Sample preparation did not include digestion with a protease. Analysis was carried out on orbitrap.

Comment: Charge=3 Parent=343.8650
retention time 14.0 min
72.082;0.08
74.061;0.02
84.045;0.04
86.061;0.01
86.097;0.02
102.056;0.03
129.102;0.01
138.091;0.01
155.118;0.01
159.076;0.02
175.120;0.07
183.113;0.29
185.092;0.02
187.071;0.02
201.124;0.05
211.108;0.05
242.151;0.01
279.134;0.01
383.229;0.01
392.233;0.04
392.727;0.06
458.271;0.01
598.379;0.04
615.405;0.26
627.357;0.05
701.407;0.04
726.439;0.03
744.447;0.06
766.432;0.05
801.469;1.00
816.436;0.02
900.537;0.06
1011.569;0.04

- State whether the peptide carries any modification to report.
  No modification to report.

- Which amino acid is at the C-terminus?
  Residue: arginine (R).

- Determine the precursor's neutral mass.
  Result 1028.573 Da; calc: (m/z − 1.00728) × 3.

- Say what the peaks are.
  175.120 y1
615.405 y5
744.447 y6
801.469 y7
900.537 y8
598.379 y5-NH3
726.439 y6-H2O
392.233 y7-H2O^2
392.727 y7-NH3^2
211.108 b2-H2O
102.056 a1
201.124 a2
159.076 int(GE-CO)
187.071 int(GE)
72.082 imm(V)
84.045 imm(E-H2O)

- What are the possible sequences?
  EVGEGRVKR (prob. 99%)

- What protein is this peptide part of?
  Junction-mediating and -regulatory protein (JMY, Q8N9B5), residues 736 to 744.

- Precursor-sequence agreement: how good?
  By calculation the m/z is 343.8648, which means an error of +0.5 ppm.